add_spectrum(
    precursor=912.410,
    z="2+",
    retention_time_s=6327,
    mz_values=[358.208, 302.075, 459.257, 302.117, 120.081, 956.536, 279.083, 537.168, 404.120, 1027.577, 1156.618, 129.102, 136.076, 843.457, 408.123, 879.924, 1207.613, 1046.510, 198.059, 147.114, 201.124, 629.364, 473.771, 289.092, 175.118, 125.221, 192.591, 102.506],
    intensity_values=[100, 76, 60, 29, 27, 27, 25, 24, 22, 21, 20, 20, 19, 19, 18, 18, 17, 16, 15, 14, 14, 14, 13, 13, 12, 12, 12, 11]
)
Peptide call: M[Oxidation]MEEMEAIVDAVTPNK
Confidence: uncertain, 60%
Other possibilities: MM[Oxidation]EEMEAIVDAVTPNK, uncertain, 40%
Protein match: At1g17490/F1L3_4 (At1g17490, Q9LNQ6); Taxon: Arabidopsis thaliana; Observed mass: 1822.805 Da
Fragment matches under the best match: 129.102 (y1-H2O); 147.114 (y1); 201.124 (VT internal); 279.083 (b2); 358.208 (y3); 408.123 (b3); 459.257 (y4); 537.168 (b4); 629.364 (y6); 843.457 (y8); 956.536 (y9); 1027.577 (y10); 1156.618 (y11)

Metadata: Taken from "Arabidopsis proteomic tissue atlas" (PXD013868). The sample was prepared from Arabidopsis thaliana. Sample details: strain: Columbia-0; genotype: wild type. For digestion, trypsin was used. Spectra were acquired by HCD fragmentation; the instrument was Q Exactive HF.